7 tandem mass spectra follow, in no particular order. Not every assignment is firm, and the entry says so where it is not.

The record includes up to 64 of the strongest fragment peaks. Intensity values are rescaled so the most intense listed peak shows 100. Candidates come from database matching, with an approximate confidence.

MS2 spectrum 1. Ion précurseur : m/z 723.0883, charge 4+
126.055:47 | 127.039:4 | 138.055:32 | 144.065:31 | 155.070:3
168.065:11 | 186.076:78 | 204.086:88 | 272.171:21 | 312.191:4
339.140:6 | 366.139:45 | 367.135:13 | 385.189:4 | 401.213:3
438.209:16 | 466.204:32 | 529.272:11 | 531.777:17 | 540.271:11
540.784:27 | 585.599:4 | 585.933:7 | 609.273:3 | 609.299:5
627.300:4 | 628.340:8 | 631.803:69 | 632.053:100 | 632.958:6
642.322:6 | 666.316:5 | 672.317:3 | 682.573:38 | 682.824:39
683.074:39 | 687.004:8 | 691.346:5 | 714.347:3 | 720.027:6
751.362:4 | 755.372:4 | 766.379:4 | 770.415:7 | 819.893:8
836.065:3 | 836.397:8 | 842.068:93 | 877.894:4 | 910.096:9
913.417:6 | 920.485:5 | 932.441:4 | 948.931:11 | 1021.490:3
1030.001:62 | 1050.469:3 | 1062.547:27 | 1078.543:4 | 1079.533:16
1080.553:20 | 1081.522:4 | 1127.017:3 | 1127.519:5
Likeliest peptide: GGDHVPVS(+365.13)HEQPRGGEDAAVQEPR
Assignment confidence: strong, 90%
Mods: O-linked sugar of composition HexNAc1Hex1 on S8
Chemical formula: C118H185N37O48
Theoretical neutral mass: 2888.3173 Da
Precursor mass error: +2.4 ppm
Matched intensity: 76%
Neutral mass: 2888.324 Da
Fragment annotation: Y0^4+ iso1 632.053; Y0^3+ 842.068; oxonium HexNAc 204.086; oxonium HexNAc-H2O 186.076; Y0^4+ 631.803; y19^2+ 1030.001; oxonium HexHexNAc 366.139; y13-17^2+ 682.824; Y1^4+ 682.573; oxonium HexNAc fragment 138.055; b5 466.204; oxonium HexNAc fragment 144.065; y2 272.171; a5 438.209; y20^2+ 1079.533; b4 367.135; oxonium HexNAc-2H2O 168.065; y4 529.272; b19^2+ 948.931; y15^2+ 819.893; y19^3+ 687.004; y5 628.340; y7 770.415; b17^3+ iso1 585.933; b18^2+ 913.417; y20^3+ 720.027; a4 339.140; b19^3+ 632.958; b22^2+ iso1 1127.519; y13^2+ 691.346; b17^2+ 877.894; y14^2+ 755.372; b17^3+ 585.599; b22^2+ 1127.017; y19-17^2+ 1021.490; b18^3+ 609.273; y3 401.213

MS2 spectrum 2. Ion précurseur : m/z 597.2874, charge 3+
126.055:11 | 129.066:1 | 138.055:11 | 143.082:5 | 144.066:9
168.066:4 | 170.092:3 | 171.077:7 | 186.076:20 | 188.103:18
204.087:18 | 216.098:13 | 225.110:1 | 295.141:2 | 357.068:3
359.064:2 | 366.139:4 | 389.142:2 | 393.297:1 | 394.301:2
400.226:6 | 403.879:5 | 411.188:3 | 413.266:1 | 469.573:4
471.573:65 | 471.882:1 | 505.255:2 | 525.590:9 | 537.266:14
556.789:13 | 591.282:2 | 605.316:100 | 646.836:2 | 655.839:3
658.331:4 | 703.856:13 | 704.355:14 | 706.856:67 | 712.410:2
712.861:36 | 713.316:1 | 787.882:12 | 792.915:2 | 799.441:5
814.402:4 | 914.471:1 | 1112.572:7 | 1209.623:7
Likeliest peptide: NTPPTDSPSKAGPR with O-linked sugar of composition HexNAc1Hex1 (+365.132 Da); the site is not settled
Assignment confidence: strong, 90%
Neutral mass: 1788.840 Da
Fragment annotation: y12^2+ 605.316; Y0^2+ 712.861; oxonium HexNAc-H2O 186.076; oxonium HexNAc 204.087; a2 188.103; y11^2+ 556.789; b2 216.098; oxonium HexNAc fragment 138.055; oxonium HexNAc fragment 144.066; y12 1209.623; y11 1112.572; y4 400.226; y12^3+ 403.879; y8 799.441; Y1^2+ 814.402; oxonium HexNAc-2H2O 168.066; oxonium HexHexNAc 366.139; y13^2+ 655.839; int. PPTD 411.188; y7 712.410; b3-18 295.141; y13-18^2+ 646.836; y9 914.471; b7 713.316; int. AG 129.066

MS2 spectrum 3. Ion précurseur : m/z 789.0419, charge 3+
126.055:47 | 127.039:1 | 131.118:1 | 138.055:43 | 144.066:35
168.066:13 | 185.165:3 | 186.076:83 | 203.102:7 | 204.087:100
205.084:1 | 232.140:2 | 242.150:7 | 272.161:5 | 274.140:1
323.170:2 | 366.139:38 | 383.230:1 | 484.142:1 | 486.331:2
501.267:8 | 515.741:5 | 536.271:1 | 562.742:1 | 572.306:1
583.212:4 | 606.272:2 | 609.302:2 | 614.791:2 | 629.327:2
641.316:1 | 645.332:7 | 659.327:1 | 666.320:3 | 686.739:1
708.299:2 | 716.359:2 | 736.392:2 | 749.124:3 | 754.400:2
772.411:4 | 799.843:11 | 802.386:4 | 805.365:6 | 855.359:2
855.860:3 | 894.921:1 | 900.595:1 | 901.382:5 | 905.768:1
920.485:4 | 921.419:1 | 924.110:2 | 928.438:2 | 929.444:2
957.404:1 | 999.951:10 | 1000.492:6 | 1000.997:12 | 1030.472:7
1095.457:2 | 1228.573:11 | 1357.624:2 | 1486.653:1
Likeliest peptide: VISTLEEPTPQC(+57.02)PTSQGR with O-linked sugar of composition HexNAc1Hex1 (+365.132 Da); the site is not settled
Assignment confidence: strong, 90%
Neutral mass: 2364.104 Da
Fragment annotation: oxonium HexNAc 204.087; oxonium HexNAc-H2O 186.076; oxonium HexNAc fragment 138.055; oxonium HexHexNAc 366.139; oxonium HexNAc fragment 144.066; oxonium HexNAc-2H2O 168.066; Y0^2+ iso1 1000.997; y11 1228.573; y6 645.332; y9 1030.472; y7 805.365; Y0^2+ 1000.492; y9^2+ 515.741; b7 772.411; a2 185.165; b7-18 754.400; y11^2+ 614.791; y2 232.140; y11-17^2+ 606.272; y12 1357.624; y6^2+ 323.170; y13 1486.653; b4-18 383.230

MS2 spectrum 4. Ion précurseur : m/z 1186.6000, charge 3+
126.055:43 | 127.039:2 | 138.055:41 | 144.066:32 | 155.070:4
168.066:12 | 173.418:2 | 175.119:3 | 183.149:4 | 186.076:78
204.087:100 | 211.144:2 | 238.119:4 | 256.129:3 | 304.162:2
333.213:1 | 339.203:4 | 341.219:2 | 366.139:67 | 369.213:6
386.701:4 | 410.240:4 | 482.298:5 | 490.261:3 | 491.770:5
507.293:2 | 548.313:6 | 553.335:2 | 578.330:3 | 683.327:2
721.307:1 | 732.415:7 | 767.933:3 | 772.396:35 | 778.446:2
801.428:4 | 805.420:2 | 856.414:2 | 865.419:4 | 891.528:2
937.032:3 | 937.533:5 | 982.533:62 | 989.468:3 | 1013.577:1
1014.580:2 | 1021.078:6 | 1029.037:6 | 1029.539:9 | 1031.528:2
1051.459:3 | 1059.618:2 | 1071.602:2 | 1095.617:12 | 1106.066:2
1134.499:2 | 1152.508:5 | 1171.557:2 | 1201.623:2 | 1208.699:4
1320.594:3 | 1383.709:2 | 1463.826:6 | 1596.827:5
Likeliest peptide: IEETTM(+15.99)TTQTPAPIQAPSAILPLPGQSVER plus O-linked sugar of composition HexNAc1Hex1 (+365.132 Da), site not determined
Assignment confidence: strong, 90%
Neutral mass: 3556.778 Da
Fragment annotation: oxonium HexNAc 204.087; oxonium HexNAc-H2O 186.076; oxonium HexHexNAc 366.139; y9 982.533; oxonium HexNAc fragment 138.055; y7 772.396; oxonium HexNAc fragment 144.066; oxonium HexNAc-2H2O 168.066; y10 1095.617; y14^2+ 732.415; y14 1463.826; y20^2+ 1021.078; int. PSAI 369.213; y10^2+ 548.313; y18^2+ iso1 937.533; int. PSAIL 482.298; y9^2+ 491.770; b10 1152.508; Y0^2+ 1596.827; y11 1208.699; int. PIQ 339.203; int. PI-28 183.149; y7^2+ 386.701; int. APIQ 410.240; int. APS-18 238.119; y4 490.261; y15^2+ 767.933; y18^2+ 937.032; b9 1051.459; y1 175.119; int. APS 256.129; int. PAPIQA 578.330; b12 1320.594; b10-18 1134.499; y21^2+ 1071.602; int. PI 211.144; int. PAPIQ 507.293; y2 304.162; b6 721.307

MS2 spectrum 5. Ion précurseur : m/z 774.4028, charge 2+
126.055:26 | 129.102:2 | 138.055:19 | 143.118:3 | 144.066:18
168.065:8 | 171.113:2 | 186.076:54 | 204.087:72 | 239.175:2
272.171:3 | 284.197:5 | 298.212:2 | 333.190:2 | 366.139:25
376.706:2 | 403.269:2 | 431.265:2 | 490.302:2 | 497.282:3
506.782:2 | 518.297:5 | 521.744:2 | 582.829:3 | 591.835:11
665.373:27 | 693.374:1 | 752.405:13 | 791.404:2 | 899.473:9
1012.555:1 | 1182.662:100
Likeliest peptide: GLLFS(+365.13)PAPQPR
Assignment confidence: strong, 90%
Mods: O-linked sugar of composition HexNAc1Hex1 on S5
Chemical formula: C69H110N16O24
Theoretical neutral mass: 1546.7879 Da
Precursor mass error: +2.0 ppm
Matched intensity: 91%
Neutral mass: 1546.791 Da
Fragment annotation: Y0 1182.662; oxonium HexNAc 204.087; oxonium HexNAc-H2O 186.076; y6 665.373; oxonium HexHexNAc 366.139; oxonium HexNAc fragment 138.055; oxonium HexNAc fragment 144.066; y7 752.405; Y0^2+ 591.835; y8 899.473; oxonium HexNAc-2H2O 168.065; b3 284.197; b5 518.297; y4 497.282; y2 272.171; a2 143.118; b4 431.265; a5 490.302; y9^2+ 506.782; y6^2+ 333.190; b2 171.113; a4 403.269; y7^2+ 376.706; y9 1012.555; Y1^2+ 693.374

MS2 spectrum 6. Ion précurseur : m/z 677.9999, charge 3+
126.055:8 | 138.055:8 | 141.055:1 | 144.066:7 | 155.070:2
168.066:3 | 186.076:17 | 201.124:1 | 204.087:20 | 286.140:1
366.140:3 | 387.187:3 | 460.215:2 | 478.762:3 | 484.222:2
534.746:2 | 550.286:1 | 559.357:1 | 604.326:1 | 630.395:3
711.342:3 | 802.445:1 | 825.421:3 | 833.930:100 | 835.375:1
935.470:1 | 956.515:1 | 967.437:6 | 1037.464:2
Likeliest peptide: unassigned
Neutral mass: 2030.978 Da

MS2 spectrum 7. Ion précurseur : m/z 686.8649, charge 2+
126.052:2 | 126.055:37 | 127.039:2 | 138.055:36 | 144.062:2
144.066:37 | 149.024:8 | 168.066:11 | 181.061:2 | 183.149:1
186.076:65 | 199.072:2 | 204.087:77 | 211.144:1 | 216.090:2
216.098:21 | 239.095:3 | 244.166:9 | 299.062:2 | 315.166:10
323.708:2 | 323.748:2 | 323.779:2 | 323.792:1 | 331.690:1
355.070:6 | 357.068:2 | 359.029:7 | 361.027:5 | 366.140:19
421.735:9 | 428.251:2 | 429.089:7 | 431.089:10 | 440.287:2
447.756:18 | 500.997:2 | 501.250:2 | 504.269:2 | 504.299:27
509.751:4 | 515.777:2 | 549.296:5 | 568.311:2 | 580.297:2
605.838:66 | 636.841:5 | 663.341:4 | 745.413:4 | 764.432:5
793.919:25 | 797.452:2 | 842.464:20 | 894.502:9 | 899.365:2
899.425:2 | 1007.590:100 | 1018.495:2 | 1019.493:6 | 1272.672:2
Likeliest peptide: IPQT(+365.13)QPVPK
Assignment confidence: strong, 90%
Mods: O-linked sugar of composition HexNAc1Hex1 on T4
Chemical formula: C60H101N13O23
Theoretical neutral mass: 1371.7133 Da
Precursor mass error: +1.4 ppm
Matched intensity: 67%
Neutral mass: 1371.715 Da
Fragment annotation: Y0 1007.590; oxonium HexNAc 204.087; Y1^2+ 605.838; oxonium HexNAc-H2O 186.076; oxonium HexNAc fragment 144.066; oxonium HexNAc fragment 138.055; Y0^2+ 504.299; oxonium HexHexNAc 366.140; y8^2+ 447.756; oxonium HexNAc-2H2O 168.066; y2 244.166; y8 894.502; b7 764.432; y7 797.452; y4 440.287; b5 568.311; b2 211.144; a2 183.149

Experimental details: The sample was sourced from Homo sapiens. Recorded for this sample: material: serum; depletion: top 12 abundant proteins depleted; extract: Jacalin lectin enrichment (T/Tn glycopeptides), high-pH fractionated. Digestion of the proteins employed trypsin. MS instrument: Orbitrap Fusion | fragmentation: HCD.